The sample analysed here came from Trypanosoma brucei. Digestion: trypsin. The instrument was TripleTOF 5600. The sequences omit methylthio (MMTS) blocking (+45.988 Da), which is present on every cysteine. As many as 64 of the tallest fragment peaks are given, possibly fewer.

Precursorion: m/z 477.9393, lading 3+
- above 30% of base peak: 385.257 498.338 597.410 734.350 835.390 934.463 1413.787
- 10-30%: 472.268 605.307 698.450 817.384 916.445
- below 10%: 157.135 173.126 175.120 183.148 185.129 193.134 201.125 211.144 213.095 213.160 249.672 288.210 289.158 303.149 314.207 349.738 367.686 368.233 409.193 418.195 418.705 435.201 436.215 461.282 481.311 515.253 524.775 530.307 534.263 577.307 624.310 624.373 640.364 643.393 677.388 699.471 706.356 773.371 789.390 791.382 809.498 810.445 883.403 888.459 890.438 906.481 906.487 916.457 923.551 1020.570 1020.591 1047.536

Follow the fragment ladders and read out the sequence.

Precursor m/z 477.9393 at 3+ works out to 1430.796 Da neutral mass.

Series: y; read from: C-terminus; start: water plus a proton (19.018):
y1 175.120: +156.102 = R
y2 288.210: +113.090 = L/I
y3 385.257: +97.047 = P
y4 498.338: +113.081 = L/I
y5 597.410: +99.072 = V
y6 698.450: +101.040 = T
Interval from the last y ion to the full peptide (MH+): 733.35 = an unresolved gap

b fragments, read from the N-terminus, starting with one proton (1.007):
b ion 435.201: +434.194 = an unresolved gap
b ion 534.263: +99.062 = V
b ion 605.307: +71.044 = A
b ion 734.350: +129.043 = E
b ion 835.390: +101.040 = T
b ion 934.463: +99.073 = V
b ion 1047.536: +113.073 = L/I
Interval from the last b ion to the full peptide (MH+ less H2O): 366.26 = an unresolved gap

Putting the steps together: [434.194]VAETVLPLR. This is not a full sequence. I and L are not distinguished.

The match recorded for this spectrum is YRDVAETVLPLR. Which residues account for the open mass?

The gap of 434.194 is YRD, calculated 434.191.
Peptide mass: 1430.788 Da (calculated).

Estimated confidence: 99%
Fragment annotation: 175.120 -> y1 | 288.210 -> y2 | 385.257 -> y3 | 193.134 -> y3^2+ | 498.338 -> y4 | 249.672 -> y4^2+ | 597.410 -> y5 | 698.450 -> y6 | 349.738 -> y6^2+ | 435.201 -> b3 | 534.263 -> b4 | 605.307 -> b5 | 303.149 -> b5^2+ | 734.350 -> b6 | 367.686 -> b6^2+ | 835.390 -> b7 | 418.195 -> b7^2+ | 934.463 -> b8 | 1047.536 -> b9 | 368.233 -> y3-NH3 | 481.311 -> y4-NH3 | 809.498 -> y7-H2O | 810.445 -> y7-NH3 | 817.384 -> b7-H2O | 409.193 -> b7-H2O^2+ | 916.457 -> b8-H2O | 515.253 -> b9-H2O^2+ | 577.307 -> a5 | 706.356 -> a6 | 906.481 -> a8 | 472.268 -> parent-NH3^3+ | 173.126 -> TV-CO internal | 183.148 -> LP-CO internal | 201.125 -> TV internal | 211.144 -> LP internal | 213.160 -> VL internal | 314.207 -> TVL internal